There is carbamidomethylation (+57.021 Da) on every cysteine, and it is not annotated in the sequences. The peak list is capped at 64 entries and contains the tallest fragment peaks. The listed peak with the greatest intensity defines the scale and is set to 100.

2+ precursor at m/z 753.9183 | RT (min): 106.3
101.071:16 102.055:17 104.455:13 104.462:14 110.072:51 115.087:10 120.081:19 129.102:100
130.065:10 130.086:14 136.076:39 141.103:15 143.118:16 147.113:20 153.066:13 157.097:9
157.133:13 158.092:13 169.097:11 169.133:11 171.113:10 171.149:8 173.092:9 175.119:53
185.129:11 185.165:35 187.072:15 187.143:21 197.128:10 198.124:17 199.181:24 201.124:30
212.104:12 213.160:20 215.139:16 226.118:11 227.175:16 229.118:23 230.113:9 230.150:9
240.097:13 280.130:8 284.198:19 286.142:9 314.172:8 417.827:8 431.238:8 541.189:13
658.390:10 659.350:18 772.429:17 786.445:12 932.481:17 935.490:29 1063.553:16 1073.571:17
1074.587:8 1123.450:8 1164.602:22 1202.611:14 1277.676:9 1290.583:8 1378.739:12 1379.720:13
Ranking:
1) KTLTQYLVEQQR | high
Modified residues: none
Monoisotopic mass: 1505.8202 Da
Intensity explained: 25%
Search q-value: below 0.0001
Neutral mass: 1505.822 Da
Explained peaks:
- 175.119: y1
- 431.238: y3
- 659.350: y5
- 772.429: y6
- 935.490: y7
- 1063.553: y8
- 1164.602: y9
- 1277.676: y10
- 1378.739: y11
- 230.150: b2
- 158.092: y1-NH3
- 101.071: immonium Q
- 102.055: immonium E
- 136.076: immonium Y

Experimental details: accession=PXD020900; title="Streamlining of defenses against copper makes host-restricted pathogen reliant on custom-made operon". Source organism: Bordetella bronchiseptica. Experimental condition: material: cells; medium: Stainer-Scholte medium. Protein digestion was performed with trypsin. MS instrument: Q Exactive.